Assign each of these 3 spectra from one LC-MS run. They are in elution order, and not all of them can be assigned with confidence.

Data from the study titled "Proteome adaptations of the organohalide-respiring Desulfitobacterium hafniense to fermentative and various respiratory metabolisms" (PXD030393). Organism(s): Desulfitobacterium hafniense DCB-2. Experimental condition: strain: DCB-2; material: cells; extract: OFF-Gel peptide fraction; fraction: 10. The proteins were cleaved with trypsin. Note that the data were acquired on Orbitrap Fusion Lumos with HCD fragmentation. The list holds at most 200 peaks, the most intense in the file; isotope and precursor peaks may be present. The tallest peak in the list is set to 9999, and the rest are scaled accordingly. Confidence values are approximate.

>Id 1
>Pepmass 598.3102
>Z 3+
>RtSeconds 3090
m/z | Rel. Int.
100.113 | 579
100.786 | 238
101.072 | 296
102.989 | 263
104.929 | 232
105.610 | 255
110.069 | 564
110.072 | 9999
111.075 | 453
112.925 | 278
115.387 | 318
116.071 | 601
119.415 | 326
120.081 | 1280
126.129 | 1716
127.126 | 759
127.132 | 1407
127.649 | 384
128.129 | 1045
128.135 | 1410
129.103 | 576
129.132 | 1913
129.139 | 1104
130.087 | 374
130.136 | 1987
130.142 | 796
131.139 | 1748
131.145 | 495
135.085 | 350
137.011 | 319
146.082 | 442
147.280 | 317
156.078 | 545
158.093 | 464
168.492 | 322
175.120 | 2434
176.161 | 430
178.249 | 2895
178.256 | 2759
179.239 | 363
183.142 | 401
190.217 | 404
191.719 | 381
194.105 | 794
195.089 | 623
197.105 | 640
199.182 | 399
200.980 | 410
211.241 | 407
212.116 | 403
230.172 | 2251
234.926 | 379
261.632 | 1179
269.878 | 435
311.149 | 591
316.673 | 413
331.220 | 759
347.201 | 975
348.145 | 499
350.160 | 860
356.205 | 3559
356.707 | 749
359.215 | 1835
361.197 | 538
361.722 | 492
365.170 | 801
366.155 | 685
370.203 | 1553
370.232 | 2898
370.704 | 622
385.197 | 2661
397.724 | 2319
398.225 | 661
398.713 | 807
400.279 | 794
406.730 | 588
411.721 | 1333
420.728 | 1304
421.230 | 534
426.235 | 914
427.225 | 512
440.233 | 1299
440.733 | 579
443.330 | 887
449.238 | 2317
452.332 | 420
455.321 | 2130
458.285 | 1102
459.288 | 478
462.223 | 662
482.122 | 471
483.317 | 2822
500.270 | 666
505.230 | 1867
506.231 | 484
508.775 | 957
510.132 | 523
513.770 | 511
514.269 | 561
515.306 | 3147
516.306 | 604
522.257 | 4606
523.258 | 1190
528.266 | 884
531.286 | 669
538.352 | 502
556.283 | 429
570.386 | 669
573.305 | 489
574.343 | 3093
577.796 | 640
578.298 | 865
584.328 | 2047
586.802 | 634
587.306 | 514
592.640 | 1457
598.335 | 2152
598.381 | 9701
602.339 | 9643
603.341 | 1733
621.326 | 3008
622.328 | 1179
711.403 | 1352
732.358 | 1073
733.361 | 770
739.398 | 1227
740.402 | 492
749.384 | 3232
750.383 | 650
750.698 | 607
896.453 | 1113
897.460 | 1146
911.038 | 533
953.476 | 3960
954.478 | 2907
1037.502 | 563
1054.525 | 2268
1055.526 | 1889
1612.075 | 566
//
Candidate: [TMT6plex]-EVGSHTGFQVHGH[Oxidation]R (confidence 75%)
Annotated peaks: 101.072 Q immonium, 110.072 H immonium, 111.075 H immonium M+1, 120.081 F immonium, 126.129 reporter ion, 127.126 reporter ion, 127.132 reporter ion, 128.129 reporter ion, 128.135 reporter ion, 129.132 reporter ion, 129.139 reporter ion, 130.136 reporter ion, 130.142 reporter ion, 131.139 reporter ion, 131.145 reporter ion, 156.078 y2-NH3++, 158.093 y1-NH3, 175.120 y1, 195.089 HG internal, 230.172 intact tag, 261.632 y4++, 311.149 y2-NH3, 331.220 a1, 348.145 HGH[Oxidation] internal, 359.215 b1, 361.197 b5-H2O++, 370.203 b5++, 370.704 b5++ M+1, 385.197 y3, 411.721 b6-H2O++, 420.728 b6++, 421.230 b6++ M+1, 440.233 b7-H2O++, 440.733 b7-H2O++ M+1, 449.238 b7++, 458.285 b2, 459.288 b2 M+1, 505.230 y4-NH3, 506.231 y4-NH3 M+1, 513.770 b8-H2O++, 514.269 b8-H2O++ M+1, 515.306 b3, 516.306 b3 M+1, 522.257 y4, 523.258 y4 M+1, 574.343 a4, 577.796 b9-H2O++, 578.298 b9-H2O++ M+1, 584.328 b4-H2O, 586.802 b9++, 587.306 b9++ M+1, 592.640 prec-NH3+++, 602.339 b4, 603.341 b4 M+1, 621.326 y5, 622.328 y5 M+1, 711.403 a5, 732.358 y6-NH3, 733.361 y6-NH3 M+1, 739.398 b5, 740.402 b5 M+1, 749.384 y6, 750.383 y6 M+1, 896.453 y7, 897.460 y7 M+1, 953.476 y8, 954.478 y8 M+1, 1037.502 y9-NH3, 1054.525 y9, 1055.526 y9 M+1

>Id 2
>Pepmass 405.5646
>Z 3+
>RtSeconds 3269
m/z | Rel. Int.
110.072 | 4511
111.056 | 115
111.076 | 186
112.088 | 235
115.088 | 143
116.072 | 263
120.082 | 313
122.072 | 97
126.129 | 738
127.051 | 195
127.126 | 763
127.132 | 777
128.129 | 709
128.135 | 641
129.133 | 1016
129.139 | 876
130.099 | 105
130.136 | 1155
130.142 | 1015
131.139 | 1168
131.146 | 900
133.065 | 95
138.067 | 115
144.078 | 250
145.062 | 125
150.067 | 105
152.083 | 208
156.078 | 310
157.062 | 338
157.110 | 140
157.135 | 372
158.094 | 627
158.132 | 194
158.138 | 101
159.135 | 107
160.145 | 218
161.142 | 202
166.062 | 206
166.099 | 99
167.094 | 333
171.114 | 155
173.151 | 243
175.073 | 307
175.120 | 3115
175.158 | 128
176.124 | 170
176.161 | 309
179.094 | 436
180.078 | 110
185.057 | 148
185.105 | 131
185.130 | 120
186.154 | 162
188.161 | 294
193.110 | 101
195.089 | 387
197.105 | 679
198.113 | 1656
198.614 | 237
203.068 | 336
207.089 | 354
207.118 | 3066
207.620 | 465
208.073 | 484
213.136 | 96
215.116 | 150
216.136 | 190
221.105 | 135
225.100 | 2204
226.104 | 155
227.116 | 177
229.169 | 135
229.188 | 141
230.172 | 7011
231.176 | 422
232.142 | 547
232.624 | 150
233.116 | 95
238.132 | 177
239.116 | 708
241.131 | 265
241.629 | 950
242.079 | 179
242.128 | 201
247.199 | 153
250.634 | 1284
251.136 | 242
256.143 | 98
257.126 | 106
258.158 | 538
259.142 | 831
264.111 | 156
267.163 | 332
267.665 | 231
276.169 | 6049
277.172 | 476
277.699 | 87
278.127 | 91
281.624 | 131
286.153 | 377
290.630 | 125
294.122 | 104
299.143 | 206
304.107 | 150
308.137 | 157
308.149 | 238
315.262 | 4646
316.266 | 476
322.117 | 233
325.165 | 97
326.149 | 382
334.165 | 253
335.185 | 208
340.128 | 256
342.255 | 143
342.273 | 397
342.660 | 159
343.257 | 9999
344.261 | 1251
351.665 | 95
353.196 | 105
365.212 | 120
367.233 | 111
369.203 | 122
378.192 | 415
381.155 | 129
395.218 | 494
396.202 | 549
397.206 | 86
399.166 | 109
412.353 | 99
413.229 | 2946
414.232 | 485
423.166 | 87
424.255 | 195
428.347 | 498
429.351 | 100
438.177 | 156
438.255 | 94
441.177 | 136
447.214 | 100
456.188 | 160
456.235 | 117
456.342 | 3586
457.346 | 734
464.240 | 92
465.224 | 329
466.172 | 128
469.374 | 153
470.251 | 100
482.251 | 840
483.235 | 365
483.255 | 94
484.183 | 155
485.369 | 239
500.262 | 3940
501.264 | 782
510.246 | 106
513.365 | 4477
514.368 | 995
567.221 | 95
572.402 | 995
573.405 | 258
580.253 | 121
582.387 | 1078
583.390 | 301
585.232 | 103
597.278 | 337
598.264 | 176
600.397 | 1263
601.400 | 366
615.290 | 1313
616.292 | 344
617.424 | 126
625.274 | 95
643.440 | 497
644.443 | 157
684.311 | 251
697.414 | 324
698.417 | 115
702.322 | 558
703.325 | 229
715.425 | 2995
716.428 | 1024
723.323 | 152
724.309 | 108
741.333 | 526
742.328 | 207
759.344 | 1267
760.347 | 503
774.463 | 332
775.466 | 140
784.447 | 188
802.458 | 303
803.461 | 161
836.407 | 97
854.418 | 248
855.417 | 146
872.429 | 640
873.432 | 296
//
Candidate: [TMT6plex]-ILGSDSHTR (confidence 99%)
Precursor error: +8.4 ppm | Backbone bonds with an ion: 8 of 8 | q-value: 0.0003 | Order taken from the database: none
Annotated peaks: 110.072 H immonium, 111.076 H immonium M+1, 112.088 R-NH3 immonium, 126.129 reporter ion, 127.051 GS-H2O internal, 127.126 reporter ion, 127.132 reporter ion, 128.129 reporter ion, 128.135 reporter ion, 129.133 reporter ion, 129.139 reporter ion, 130.136 reporter ion, 130.142 reporter ion, 131.139 reporter ion, 131.146 reporter ion, 145.062 GS internal, 157.110 y1-H2O, 158.094 y1-NH3, 171.114 LG internal, 175.073 SD-CO internal, 175.120 y1, 176.124 y1 M+1, 185.057 SD-H2O internal, 197.105 SH-CO internal, 198.113 y3-H2O++, 198.614 y3-H2O++ M+1, 203.068 SD internal, 207.089 SH-H2O internal, 207.118 y3++, 207.620 y3++ M+1, 221.105 HT-H2O internal, 225.100 SH internal, 226.104 SH internal M+1, 230.172 intact tag, 231.176 intact tag M+1, 239.116 HT internal, 241.629 y4-H2O++, 250.634 y4++, 251.136 y4++ M+1, 258.158 y2-H2O, 259.142 y2-NH3, 276.169 y2, 277.172 y2 M+1, 299.143 y5-H2O++, 308.137 SHT-H2O internal, 308.149 y5++, 315.262 a1, 316.266 a1 M+1, 322.117 DSH-H2O internal, 326.149 SHT internal, 340.128 DSH internal, 342.660 y6-H2O++, 343.257 b1, 344.261 b1 M+1, 351.665 y6++, 395.218 y3-H2O, 396.202 y3-NH3, 397.206 y3-NH3 M+1, 413.229 y3, 414.232 y3 M+1, 428.347 a2, 429.351 a2 M+1, 441.177 DSHT internal, 456.342 b2, 457.346 b2 M+1, 482.251 y4-H2O, 483.235 y4-NH3, 483.255 y4-H2O M+1, 485.369 a3, 500.262 y4, 501.264 y4 M+1, 513.365 b3, 514.368 b3 M+1, 572.402 a4, 573.405 a4 M+1, 582.387 b4-H2O, 583.390 b4-H2O M+1, 597.278 y5-H2O, 598.264 y5-NH3, 600.397 b4, 601.400 b4 M+1, 615.290 y5, 616.292 y5 M+1, 684.311 y6-H2O, 697.414 b5-H2O, 698.417 b5-H2O M+1, 702.322 y6, 703.325 y6 M+1, 715.425 b5, 716.428 b5 M+1, 741.333 y7-H2O, 759.344 y7, 760.347 y7 M+1, 774.463 a6, 775.466 a6 M+1, 784.447 b6-H2O, 802.458 b6, 803.461 b6 M+1, 854.418 y8-H2O, 855.417 y8-H2O M+1, 872.429 y8, 873.432 y8 M+1

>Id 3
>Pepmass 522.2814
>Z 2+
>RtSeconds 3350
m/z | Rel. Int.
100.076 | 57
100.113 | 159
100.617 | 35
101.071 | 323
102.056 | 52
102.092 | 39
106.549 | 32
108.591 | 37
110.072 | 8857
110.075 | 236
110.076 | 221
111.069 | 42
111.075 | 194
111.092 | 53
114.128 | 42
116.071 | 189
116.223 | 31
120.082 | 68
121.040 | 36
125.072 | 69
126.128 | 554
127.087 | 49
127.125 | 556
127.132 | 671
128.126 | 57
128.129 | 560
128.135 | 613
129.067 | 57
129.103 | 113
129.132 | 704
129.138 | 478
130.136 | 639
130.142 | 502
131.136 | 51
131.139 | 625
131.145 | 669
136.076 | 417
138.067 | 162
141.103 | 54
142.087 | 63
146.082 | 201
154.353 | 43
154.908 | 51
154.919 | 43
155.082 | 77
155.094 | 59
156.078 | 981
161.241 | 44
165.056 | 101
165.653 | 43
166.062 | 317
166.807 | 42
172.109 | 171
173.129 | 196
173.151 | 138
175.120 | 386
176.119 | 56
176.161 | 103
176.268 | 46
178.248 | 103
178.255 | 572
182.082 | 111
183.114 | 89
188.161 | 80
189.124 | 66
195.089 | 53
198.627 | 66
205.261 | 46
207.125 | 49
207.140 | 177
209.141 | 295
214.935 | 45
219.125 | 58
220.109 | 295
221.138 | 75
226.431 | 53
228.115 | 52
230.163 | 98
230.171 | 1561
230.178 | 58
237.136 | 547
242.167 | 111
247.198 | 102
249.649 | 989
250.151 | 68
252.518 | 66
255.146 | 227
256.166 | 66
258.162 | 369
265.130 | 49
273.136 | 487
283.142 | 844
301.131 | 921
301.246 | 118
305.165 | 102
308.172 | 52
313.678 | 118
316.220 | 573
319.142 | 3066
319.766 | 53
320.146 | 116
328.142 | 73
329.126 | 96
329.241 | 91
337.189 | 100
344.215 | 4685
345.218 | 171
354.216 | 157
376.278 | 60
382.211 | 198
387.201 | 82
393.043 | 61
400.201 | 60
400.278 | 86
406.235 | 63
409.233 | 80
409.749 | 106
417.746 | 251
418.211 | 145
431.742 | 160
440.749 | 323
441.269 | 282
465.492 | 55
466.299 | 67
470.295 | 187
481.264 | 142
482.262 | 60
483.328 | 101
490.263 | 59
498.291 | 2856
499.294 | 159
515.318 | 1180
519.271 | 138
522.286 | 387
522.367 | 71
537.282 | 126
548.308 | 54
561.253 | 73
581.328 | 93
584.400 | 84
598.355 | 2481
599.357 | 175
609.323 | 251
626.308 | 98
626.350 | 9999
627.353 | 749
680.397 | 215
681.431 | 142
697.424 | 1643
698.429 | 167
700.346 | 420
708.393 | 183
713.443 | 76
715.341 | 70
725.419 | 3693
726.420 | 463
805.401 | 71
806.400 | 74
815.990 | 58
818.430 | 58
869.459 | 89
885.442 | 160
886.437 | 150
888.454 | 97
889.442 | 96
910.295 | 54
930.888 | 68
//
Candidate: [TMT6plex]-NPGQVHY (confidence 99%)
Precursor error: +8.0 ppm | Backbone bonds with an ion: 6 of 6 | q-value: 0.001 | Order taken from the database: none
Annotated peaks: 101.071 Q immonium, 110.072 H immonium, 126.128 reporter ion, 127.087 PG-CO internal, 127.125 reporter ion, 127.132 reporter ion, 128.126 reporter ion, 128.129 reporter ion, 128.135 reporter ion, 129.132 reporter ion, 129.138 reporter ion, 130.136 reporter ion, 130.142 reporter ion, 131.136 reporter ion, 131.139 reporter ion, 131.145 reporter ion, 136.076 Y immonium, 155.082 PG internal, 182.082 y1, 209.141 VH-CO internal, 230.171 intact tag, 237.136 VH internal, 283.142 PGQ internal, 301.131 y2-H2O, 316.220 a1, 319.142 y2, 320.146 y2 M+1, 344.215 b1, 345.218 b1 M+1, 382.211 PGQV internal, 400.201 y3-H2O, 418.211 y3, 431.742 b6++, 441.269 b2, 470.295 a3, 481.264 b3-NH3, 498.291 b3, 499.294 b3 M+1, 519.271 PGQVH internal, 598.355 a4, 599.357 a4 M+1, 609.323 b4-NH3, 626.350 b4, 627.353 b4 M+1, 697.424 a5, 698.429 a5 M+1, 700.346 y6, 708.393 b5-NH3, 725.419 b5, 726.420 b5 M+1